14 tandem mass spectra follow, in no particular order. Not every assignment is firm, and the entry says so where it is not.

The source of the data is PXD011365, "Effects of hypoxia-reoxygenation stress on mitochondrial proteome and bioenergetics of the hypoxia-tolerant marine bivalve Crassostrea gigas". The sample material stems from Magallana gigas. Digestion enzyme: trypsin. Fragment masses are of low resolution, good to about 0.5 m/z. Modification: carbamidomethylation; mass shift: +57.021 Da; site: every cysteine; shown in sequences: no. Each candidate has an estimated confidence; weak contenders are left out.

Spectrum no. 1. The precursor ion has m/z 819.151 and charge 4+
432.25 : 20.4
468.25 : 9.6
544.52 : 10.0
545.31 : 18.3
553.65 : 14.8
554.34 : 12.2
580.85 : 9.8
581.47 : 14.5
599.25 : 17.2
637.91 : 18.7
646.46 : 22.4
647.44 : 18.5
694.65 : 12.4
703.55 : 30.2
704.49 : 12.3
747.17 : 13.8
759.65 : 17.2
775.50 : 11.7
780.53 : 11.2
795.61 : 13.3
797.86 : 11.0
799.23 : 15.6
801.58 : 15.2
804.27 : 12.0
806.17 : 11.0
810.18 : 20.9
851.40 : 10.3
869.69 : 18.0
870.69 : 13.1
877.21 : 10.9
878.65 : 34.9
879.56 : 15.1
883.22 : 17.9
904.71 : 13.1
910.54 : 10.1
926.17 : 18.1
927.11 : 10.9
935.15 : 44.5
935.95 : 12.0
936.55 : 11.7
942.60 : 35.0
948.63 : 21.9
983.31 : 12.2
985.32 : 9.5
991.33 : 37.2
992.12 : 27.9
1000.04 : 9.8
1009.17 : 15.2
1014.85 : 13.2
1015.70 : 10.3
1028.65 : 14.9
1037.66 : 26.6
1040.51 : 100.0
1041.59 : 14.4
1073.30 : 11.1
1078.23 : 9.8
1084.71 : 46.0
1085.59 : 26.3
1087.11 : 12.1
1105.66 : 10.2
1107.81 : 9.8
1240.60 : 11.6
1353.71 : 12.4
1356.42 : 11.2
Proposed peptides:
1) EADRVLDNESYLLNMPHGLPSFETIEAGR [fairly confident, 90%]
Explained intensity: 26% | Order not shown by the fragments: E1-D7, N8-S10, Y11-L12, N14-L19, P20-F22, E26-R29
Peak annotations:
  1084.71 b19²⁺
  935.15 y17²⁺
  991.33 y18²⁺ or b26³⁺
  878.65 y16²⁺
  703.55 b12²⁺
  646.46 y6
  432.25 y4
  545.31 y5
  799.23 b7
  775.50 y7
  1073.30 y19²⁺

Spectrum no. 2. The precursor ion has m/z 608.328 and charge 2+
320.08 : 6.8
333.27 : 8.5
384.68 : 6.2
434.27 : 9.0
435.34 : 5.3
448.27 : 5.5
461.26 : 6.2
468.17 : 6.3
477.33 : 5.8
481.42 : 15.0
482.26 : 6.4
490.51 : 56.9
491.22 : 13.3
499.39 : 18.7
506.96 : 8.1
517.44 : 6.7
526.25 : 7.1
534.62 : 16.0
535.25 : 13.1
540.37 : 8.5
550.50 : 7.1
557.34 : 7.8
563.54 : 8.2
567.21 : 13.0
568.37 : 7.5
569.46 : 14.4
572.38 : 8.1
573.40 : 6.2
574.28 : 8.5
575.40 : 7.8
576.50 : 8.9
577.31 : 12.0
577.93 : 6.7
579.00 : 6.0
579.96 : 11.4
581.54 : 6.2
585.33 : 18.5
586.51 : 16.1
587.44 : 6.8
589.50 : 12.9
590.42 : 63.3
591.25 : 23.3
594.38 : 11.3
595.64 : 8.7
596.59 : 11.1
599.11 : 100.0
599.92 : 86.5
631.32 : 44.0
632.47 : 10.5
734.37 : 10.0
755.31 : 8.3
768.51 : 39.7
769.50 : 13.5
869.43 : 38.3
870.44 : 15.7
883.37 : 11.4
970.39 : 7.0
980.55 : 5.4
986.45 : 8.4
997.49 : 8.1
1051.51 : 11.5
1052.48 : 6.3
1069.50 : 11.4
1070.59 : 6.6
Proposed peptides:
1) FAQTHGLQSVK [confident, 99%]
Explained intensity: 44% | Order not shown by the fragments: F1-A2
Peak annotations:
  599.11 precursor-H2O²⁺
  631.32 y6
  768.51 y7
  869.43 y8
  499.39 y9²⁺
  585.33 b5
  870.44 y8 isotope
  769.50 y7 isotope
  535.25 b10²⁺ or y10²⁺
  567.21 b5-H2O
  1051.51 b10-H2O or y10-NH3
  1069.50 b10
  883.37 b8
  632.47 y6 isotope
  333.27 y3
  574.28 y5
  755.31 b7
  997.49 y9
  970.39 b9
  1070.59 b10 isotope
  461.26 y4
  384.68 y7²⁺
  448.27 b4
  980.55 y9-NH3

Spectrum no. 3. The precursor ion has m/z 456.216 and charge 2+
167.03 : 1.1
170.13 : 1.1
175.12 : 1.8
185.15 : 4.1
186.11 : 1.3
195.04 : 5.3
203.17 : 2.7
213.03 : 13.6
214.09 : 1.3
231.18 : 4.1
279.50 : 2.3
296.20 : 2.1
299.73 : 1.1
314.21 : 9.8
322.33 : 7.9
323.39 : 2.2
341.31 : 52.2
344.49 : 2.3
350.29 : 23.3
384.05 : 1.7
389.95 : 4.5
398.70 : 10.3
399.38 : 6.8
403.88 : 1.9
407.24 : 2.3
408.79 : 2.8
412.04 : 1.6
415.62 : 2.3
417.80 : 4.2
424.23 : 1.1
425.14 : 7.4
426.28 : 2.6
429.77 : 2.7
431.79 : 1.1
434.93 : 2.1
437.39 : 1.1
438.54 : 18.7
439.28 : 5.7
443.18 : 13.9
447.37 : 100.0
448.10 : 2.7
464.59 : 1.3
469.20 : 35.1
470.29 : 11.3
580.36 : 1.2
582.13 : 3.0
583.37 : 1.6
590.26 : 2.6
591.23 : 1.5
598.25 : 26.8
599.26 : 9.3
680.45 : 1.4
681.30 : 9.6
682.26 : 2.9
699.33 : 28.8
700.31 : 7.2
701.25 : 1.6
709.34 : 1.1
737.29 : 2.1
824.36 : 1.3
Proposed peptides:
1) EIAEM[Oxidation]FR [fairly confident, 90%]
Explained intensity: 46% | Order not shown by the fragments: E1-A3
Peak annotations:
  447.37 precursor-H2O²⁺
  469.20 y3
  598.25 y4
  443.18 b4
  470.29 y3 isotope
  314.21 b3
  599.26 y4 isotope
  425.14 b4-H2O
  426.28 b4-H2O isotope
  590.26 b5
  737.29 b6
  296.20 b3-H2O
  175.12 y1

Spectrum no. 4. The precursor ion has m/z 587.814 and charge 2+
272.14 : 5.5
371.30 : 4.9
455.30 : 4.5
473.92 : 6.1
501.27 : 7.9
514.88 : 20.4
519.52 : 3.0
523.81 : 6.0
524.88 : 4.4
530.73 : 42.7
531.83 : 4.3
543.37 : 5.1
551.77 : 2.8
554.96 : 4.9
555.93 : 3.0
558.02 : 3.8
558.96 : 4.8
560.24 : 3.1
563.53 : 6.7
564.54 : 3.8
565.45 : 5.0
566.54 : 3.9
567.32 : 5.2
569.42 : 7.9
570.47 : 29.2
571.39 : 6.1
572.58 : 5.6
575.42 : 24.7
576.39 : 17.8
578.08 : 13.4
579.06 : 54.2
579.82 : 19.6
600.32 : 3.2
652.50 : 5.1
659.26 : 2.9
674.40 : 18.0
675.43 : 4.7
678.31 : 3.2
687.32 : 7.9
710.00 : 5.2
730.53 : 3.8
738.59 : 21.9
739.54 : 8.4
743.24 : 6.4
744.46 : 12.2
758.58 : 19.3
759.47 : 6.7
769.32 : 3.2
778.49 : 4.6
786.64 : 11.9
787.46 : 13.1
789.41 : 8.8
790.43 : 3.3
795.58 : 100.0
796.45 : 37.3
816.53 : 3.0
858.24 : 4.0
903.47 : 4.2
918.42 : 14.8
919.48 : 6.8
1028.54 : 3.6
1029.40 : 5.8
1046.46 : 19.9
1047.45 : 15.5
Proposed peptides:
1) KQEDVGFVPR [confident, 99%]
Explained intensity: 30% | Taxon: Magallana gigas | Order not shown by the fragments: G6-F7, P9-R10
Peak annotations:
  579.06 precursor-H2O²⁺
  575.42 y5
  514.88 y9-H2O²⁺
  1046.46 y9
  674.40 y6
  1047.45 y9 isotope
  918.42 y8
  789.41 y7
  919.48 y8 isotope
  523.81 y9²⁺
  272.14 y2
  371.30 y3
  675.43 y6 isotope
  903.47 b8
  1028.54 y9-H2O
  790.43 y7 isotope
  600.32 b5

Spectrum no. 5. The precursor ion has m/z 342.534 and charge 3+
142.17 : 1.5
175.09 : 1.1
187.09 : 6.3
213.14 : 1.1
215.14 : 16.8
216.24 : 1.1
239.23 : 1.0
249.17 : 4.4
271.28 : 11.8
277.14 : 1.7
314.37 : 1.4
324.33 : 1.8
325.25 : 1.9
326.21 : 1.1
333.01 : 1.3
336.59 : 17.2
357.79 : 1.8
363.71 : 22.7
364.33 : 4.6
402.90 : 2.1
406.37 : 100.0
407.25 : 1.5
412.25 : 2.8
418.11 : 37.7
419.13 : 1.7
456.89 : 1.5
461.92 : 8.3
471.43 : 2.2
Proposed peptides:
1) LTPAFALHR [confident, 99%]
Explained intensity: 59% | Taxon: Magallana gigas | Order not shown by the fragments: L1-T2, P3-R9
Peak annotations:
  406.37 y7²⁺
  336.59 precursor-H2O³⁺
  215.14 b2
  271.28 y7³⁺
  187.09 a2

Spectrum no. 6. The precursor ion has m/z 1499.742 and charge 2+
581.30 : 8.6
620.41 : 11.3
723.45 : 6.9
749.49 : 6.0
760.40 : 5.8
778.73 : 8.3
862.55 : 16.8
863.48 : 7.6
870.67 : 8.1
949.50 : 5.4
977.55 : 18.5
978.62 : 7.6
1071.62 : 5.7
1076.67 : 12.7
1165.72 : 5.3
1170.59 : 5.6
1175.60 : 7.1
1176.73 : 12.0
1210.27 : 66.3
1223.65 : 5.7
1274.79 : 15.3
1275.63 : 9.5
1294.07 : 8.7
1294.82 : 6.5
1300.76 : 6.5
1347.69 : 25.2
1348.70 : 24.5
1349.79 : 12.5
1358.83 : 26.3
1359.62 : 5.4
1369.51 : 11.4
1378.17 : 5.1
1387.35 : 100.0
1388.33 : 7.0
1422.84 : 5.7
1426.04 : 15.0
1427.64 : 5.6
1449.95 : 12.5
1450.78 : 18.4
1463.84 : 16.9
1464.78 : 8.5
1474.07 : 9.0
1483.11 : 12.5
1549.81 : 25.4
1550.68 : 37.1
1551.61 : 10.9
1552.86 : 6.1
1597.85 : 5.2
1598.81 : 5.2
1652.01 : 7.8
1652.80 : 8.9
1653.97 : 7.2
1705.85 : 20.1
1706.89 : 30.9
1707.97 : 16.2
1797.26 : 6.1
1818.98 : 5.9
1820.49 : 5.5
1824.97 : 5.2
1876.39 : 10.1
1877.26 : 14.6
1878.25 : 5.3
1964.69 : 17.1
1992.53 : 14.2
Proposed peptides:
1) LLGPAEPVGDSSGLGVSDGDVVDLEEGSISK [fairly confident, 90%]
Explained intensity: 26% | Taxon: Magallana gigas | Order not shown by the fragments: L1-E6, P7-D10, S11-G13, G15-V16, S17-D18, G19-D20, L24-E25, E26-K31
Peak annotations:
  1549.81 y15
  1347.69 y13
  1348.70 y13 isotope
  1705.85 y17
  977.55 y9
  862.55 y8
  1076.67 y10
  1449.95 b16
  620.41 y6
  581.30 b6
  1652.01 b18
  863.48 y8 isotope
  978.62 y9 isotope
  1175.60 y11
  1300.76 y27-H2O²⁺
  1818.98 y18
  949.50 b10

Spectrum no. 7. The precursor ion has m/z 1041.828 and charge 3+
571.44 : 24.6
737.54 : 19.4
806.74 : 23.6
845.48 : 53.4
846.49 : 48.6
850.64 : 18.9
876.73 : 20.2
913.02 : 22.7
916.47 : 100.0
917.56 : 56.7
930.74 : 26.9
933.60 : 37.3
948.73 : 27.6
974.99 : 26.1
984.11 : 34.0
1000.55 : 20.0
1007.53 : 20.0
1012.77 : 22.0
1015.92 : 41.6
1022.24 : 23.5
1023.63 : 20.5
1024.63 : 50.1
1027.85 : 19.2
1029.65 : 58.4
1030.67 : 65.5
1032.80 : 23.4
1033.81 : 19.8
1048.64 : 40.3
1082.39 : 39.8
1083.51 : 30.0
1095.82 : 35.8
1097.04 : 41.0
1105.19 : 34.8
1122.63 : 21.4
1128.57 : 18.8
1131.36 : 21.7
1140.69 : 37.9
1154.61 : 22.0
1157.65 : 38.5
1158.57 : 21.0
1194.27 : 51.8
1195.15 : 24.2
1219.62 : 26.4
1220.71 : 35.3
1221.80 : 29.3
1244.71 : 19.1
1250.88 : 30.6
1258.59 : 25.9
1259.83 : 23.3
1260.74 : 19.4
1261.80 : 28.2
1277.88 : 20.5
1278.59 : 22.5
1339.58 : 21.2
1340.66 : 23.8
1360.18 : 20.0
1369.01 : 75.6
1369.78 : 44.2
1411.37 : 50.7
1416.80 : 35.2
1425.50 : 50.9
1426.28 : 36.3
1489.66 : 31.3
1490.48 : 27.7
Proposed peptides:
1) FSIEFLSGGTDGQDGPTDAAGAIADDNLIQK [fairly confident, 90%]
Explained intensity: 38% | Order not shown by the fragments: F1-F5, S7-D11, G12-Q13, D14-D18, D25-L28
Peak annotations:
  916.47 y8
  1369.01 b28²⁺
  1029.65 y9
  917.56 y8 isotope
  845.48 y7
  1194.27 y25²⁺
  1425.50 b29²⁺
  1157.65 y11
  1095.82 b23-H2O²⁺
  984.11 b20²⁺
  1489.66 b30²⁺
  1250.88 y26²⁺
  948.73 b19²⁺ or y19-NH3²⁺
  974.99 b20-H2O²⁺
  913.02 b18²⁺
  1154.61 b11
  1012.77 b21²⁺
  1339.58 b13
  1158.57 y11 isotope
  737.54 b6

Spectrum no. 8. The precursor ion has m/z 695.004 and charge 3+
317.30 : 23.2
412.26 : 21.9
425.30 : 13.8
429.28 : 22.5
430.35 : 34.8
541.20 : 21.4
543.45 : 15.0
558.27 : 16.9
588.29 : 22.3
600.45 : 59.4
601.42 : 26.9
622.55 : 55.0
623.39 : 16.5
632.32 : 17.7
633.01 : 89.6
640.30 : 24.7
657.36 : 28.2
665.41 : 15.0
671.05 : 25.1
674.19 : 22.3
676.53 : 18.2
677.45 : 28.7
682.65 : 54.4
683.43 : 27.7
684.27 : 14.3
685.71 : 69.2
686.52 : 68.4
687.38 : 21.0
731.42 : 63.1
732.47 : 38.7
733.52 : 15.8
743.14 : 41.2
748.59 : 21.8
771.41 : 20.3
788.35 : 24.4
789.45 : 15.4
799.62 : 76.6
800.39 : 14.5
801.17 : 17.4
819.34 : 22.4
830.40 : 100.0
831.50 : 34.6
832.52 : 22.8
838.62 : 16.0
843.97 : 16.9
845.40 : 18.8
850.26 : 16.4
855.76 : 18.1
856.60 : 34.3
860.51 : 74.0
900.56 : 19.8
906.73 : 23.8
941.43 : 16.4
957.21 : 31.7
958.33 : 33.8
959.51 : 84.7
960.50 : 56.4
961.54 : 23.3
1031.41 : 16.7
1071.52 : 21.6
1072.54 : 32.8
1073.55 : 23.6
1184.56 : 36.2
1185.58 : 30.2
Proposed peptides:
1) TSEESSVVPVAFYVYYSR [fairly confident, 90%]
Explained intensity: 17% | Taxon: Magallana gigas | Order not shown by the fragments: T1-V7, P9-F12, Y13-V14, Y16-R18
Peak annotations:
  830.40 b15²⁺
  633.01 y10²⁺
  682.65 y11²⁺
  819.34 b8
  588.29 y4
  748.59 b14²⁺
  850.26 y6
  425.30 y3

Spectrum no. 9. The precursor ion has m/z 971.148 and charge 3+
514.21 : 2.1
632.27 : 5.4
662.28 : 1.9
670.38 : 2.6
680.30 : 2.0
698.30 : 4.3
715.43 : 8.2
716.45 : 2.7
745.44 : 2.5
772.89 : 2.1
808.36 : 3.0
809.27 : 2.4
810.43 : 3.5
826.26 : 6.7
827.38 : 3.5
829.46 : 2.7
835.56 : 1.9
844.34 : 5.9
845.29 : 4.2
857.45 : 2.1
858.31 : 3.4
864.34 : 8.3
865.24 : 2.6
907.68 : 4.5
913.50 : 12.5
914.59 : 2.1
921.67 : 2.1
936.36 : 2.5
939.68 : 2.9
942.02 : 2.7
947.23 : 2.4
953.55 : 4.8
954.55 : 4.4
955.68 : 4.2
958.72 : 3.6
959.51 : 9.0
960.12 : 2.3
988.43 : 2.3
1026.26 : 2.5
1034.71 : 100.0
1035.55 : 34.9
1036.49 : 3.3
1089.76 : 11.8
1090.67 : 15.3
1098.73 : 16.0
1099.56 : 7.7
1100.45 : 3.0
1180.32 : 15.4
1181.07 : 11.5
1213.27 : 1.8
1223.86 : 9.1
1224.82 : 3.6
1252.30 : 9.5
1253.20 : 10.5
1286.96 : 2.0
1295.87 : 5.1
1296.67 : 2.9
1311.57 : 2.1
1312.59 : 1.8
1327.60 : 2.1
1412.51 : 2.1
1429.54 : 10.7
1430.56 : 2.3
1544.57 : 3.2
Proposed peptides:
1) SSFSGSYQPEENVQEETVIKETVVPK [fairly confident, 90%]
Explained intensity: 46% | Order not shown by the fragments: S1-F3, P9-E10, E11-V13, Q14-V18, I19-K26
Peak annotations:
  1034.71 y18²⁺
  1098.73 y19²⁺
  1180.32 y20²⁺
  913.50 y8
  1089.76 y19-H2O²⁺
  1252.30 y22²⁺
  1223.86 y21²⁺
  864.34 y23³⁺
  844.34 b8
  1295.87 y23²⁺
  914.59 y8 isotope
  921.67 y16²⁺
  1412.51 b13

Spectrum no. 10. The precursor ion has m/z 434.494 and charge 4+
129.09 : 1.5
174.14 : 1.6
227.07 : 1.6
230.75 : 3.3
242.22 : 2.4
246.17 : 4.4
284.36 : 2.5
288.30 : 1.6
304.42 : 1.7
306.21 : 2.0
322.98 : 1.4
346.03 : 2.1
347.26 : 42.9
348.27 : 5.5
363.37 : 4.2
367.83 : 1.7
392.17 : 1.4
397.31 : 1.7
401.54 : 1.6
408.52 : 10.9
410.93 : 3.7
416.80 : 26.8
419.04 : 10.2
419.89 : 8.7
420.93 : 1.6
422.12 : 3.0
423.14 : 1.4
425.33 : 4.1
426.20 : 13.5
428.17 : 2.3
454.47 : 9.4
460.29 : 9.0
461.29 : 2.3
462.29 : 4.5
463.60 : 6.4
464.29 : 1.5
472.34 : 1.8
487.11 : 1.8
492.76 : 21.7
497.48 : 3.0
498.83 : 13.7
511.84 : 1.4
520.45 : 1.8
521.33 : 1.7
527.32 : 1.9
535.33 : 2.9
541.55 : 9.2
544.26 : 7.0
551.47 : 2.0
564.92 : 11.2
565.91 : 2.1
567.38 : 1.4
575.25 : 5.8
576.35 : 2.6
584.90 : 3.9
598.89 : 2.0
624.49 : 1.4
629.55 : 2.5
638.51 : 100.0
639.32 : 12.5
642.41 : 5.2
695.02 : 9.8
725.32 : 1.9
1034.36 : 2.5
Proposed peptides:
1) IKPLDDNKGFFITAR [confident, 99%]
Explained intensity: 58% | Order not shown by the fragments: P3-L4, D6-F10, A14-R15
Peak annotations:
  638.51 b11²⁺
  347.26 y3
  492.76 y13-H2O³⁺
  498.83 y13³⁺
  426.20 b11³⁺
  564.92 b10²⁺
  695.02 b12²⁺
  541.55 y14³⁺
  460.29 y4
  642.41 y11²⁺
  246.17 y2
  584.90 y10²⁺
  230.75 y4²⁺
  284.36 b5²⁺
  242.22 b2
  461.29 y4 isotope

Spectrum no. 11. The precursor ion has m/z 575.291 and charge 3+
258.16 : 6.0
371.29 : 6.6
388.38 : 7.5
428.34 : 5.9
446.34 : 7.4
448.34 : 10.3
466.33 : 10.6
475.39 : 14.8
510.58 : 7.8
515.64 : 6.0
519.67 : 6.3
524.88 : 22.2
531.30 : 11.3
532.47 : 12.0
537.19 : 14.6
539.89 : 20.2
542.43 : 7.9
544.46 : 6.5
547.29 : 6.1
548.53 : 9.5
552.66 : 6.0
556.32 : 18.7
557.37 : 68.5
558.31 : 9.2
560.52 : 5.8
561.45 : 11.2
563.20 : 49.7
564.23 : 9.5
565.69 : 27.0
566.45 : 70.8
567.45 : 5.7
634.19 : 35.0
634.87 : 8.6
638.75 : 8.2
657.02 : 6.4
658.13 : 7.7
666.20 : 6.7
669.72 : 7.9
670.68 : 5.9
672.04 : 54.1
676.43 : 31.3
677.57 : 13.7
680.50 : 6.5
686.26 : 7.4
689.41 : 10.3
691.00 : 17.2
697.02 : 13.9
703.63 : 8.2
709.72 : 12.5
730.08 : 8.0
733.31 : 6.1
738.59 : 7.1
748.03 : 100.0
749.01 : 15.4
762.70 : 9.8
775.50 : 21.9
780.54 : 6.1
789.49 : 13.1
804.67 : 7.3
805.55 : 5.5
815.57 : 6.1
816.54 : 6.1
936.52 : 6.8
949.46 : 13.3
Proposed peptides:
1) KSDTVDSSEVDLTVTK [confident, 99%]
Explained intensity: 25% | Order not shown by the fragments: K1-V5, S8-E9, V14-K16
Peak annotations:
  676.43 y6
  524.88 b10²⁺
  775.50 y7
  539.89 y10²⁺
  475.39 b9²⁺
  677.57 y6 isotope
  949.46 b9
  789.49 b15²⁺ or y15-H2O²⁺
  531.30 b5
  561.45 y5
  466.33 b9-H2O²⁺
  448.34 y4
  689.41 b13²⁺
  638.75 b12²⁺
  730.08 b14-H2O²⁺
  388.38 y7²⁺
  544.46 y5-NH3
  733.31 b7

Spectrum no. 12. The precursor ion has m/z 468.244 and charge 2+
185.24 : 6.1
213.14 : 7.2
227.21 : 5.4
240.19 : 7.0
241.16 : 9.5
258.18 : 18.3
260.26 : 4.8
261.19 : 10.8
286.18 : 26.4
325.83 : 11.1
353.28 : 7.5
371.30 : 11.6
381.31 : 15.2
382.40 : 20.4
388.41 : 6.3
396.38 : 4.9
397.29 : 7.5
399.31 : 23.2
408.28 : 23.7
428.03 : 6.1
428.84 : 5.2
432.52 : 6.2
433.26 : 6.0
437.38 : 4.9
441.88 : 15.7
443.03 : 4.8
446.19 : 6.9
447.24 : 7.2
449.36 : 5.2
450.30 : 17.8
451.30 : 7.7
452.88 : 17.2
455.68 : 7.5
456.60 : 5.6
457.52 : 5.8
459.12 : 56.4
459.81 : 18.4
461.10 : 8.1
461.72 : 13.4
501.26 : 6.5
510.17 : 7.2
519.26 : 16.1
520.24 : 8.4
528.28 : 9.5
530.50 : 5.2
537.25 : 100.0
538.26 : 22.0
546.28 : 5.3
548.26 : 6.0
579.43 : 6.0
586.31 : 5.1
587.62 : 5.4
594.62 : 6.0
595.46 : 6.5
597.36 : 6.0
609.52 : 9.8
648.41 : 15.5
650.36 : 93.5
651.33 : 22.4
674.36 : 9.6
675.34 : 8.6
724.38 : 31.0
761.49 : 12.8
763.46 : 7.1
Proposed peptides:
1) DGLIEFGGK [confident, 99%]
Explained intensity: 55% | Order not shown by the fragments: D1-G2, G7-K9
Peak annotations:
  537.25 y5
  650.36 y6
  459.12 precursor-H2O²⁺
  286.18 b3
  408.28 y4
  399.31 b4
  651.33 y6 isotope
  538.26 y5 isotope
  382.40 y7²⁺
  258.18 a3
  519.26 y5-H2O
  381.31 b4-H2O
  371.30 a4
  325.83 y6²⁺
  261.19 y3
  528.28 b5
  763.46 y7

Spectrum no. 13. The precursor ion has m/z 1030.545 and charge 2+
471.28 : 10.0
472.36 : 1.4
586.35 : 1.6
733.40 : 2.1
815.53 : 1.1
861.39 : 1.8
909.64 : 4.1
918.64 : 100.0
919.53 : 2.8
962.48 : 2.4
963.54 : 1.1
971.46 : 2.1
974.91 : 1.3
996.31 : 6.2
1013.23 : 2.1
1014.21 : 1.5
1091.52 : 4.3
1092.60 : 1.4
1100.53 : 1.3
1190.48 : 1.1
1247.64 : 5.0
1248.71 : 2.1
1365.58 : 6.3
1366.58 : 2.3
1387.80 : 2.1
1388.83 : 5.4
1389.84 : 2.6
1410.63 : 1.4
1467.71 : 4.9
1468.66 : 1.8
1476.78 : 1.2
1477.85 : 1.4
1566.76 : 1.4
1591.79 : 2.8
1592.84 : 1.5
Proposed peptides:
1) IANQDMPSNLQLQALYIK [tentative, 60%]
2) none of these [tentative, 40%]
Peak annotations:
  971.46 b9
  1387.80 y12

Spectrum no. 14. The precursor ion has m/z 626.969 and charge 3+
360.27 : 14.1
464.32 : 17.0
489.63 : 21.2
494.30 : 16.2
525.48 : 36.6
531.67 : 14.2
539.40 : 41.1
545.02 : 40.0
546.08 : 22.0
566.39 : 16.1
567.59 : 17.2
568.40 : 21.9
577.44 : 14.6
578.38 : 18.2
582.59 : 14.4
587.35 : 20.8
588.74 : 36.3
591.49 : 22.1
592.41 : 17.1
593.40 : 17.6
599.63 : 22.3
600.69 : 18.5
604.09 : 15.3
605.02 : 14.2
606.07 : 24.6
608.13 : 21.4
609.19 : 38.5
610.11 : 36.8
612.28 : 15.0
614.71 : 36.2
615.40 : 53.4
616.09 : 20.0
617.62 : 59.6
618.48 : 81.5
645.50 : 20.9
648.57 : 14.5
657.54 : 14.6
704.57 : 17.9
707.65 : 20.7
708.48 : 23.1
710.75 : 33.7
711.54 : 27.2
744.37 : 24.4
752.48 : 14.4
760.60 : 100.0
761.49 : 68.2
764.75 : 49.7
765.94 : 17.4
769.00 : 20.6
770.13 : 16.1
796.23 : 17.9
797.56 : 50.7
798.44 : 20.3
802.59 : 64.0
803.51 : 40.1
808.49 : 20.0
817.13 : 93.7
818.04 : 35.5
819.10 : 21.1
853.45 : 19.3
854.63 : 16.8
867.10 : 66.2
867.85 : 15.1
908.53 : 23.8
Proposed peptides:
1) DMIVMHHNVGVTWPDK [confident, 99%]
Explained intensity: 33% | Order not shown by the fragments: H6-N8, G10-V11, T12-D15
Peak annotations:
  760.60 y13²⁺
  817.13 y14²⁺
  867.10 b15²⁺
  802.59 y7
  617.62 b11²⁺
  539.40 b9²⁺
  803.51 y7 isotope
  545.02 y14³⁺ or y4
  588.74 y15³⁺
  710.75 y12²⁺
  489.63 b8²⁺
  645.50 y11²⁺